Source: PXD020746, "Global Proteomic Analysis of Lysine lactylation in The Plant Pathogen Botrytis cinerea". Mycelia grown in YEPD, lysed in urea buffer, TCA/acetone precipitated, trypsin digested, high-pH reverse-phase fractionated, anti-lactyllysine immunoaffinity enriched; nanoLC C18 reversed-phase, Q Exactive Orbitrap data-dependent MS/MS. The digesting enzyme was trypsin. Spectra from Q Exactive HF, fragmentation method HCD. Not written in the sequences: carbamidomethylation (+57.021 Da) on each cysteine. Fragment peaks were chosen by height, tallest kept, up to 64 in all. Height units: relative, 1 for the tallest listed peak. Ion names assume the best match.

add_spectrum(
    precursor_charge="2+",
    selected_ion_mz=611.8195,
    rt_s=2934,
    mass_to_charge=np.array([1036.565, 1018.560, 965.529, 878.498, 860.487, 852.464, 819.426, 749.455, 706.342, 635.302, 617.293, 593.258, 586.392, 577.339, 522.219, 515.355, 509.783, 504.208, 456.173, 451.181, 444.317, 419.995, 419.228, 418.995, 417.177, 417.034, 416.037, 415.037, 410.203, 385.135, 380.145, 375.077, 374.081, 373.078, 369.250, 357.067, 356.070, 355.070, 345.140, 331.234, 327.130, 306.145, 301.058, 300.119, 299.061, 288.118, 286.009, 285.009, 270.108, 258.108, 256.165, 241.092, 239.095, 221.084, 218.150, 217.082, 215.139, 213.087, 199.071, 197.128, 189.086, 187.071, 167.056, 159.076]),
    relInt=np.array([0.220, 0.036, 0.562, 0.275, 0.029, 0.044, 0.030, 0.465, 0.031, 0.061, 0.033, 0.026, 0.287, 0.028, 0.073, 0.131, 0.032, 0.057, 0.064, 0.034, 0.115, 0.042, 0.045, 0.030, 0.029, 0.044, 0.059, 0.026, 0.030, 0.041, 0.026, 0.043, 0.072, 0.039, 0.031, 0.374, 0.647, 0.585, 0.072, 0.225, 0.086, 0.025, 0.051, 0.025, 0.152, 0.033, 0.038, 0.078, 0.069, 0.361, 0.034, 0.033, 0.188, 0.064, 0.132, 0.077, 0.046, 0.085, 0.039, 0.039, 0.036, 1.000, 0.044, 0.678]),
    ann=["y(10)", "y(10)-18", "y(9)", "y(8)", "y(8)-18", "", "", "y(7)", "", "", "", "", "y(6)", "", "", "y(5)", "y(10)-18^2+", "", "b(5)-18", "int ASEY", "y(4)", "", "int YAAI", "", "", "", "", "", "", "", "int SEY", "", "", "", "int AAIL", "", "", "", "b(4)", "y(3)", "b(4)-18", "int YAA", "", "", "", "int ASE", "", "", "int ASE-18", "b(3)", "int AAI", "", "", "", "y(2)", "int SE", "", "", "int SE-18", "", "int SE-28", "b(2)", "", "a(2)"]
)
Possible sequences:
- DAASEYAAILAK [secure, 99%]
Elemental formula: C54H87N13O19
Precursor error: +0.3 ppm
Intensity explained: 61%
Bond coverage: 9 of 11
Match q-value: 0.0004
Precursor neutral mass: 1221.624 Da
Order not fixed by the main ion series: D1-A2, A11-K12